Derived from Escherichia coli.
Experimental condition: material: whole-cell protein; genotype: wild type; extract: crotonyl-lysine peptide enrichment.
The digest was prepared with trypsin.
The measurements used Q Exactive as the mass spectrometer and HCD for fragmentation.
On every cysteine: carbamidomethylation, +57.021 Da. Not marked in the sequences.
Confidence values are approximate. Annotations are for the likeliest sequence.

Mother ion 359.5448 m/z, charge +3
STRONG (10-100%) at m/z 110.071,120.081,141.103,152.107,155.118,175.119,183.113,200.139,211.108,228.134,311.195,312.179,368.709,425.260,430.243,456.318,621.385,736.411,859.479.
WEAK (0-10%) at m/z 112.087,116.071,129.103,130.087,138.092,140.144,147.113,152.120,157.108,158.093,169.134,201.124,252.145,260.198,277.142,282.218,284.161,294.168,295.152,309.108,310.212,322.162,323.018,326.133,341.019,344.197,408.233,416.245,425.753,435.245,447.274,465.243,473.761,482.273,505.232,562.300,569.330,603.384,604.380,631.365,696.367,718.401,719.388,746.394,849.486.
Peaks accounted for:
- H immonium, 110.071
- R-NH3 immonium, 112.087
- y1-H2O, 157.108
- y1-NH3, 158.093
- y1, 175.119
- a2, 200.139
- b2-NH3, 211.108
- b2, 228.134
- internal-K(cr)I-CO, 282.218
- y2-H2O, 294.168
- y2-NH3, 295.152
- internal-K(cr)I, 310.212
- y4++, 311.195
- y2, 312.179
- y5++, 368.709
- y3-NH3, 408.233
- y6-H2O++, 416.245
- y3, 425.260
- internal-K(cr)IH, 447.274
- y7-NH3++, 473.761
- y7++, 482.273
- internal-DK(cr)IH, 562.300
- y4, 621.385
- y5-H2O, 718.401
- y5-NH3, 719.388
- y5, 736.411
- y6, 849.486
Leading candidate: INLDK(cr)IHR - almost certain, 99%
Theoretical neutral mass: 1075.6138 Da | Bond coverage: 7 of 7 | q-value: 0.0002 | Order not fixed by the main ion series: none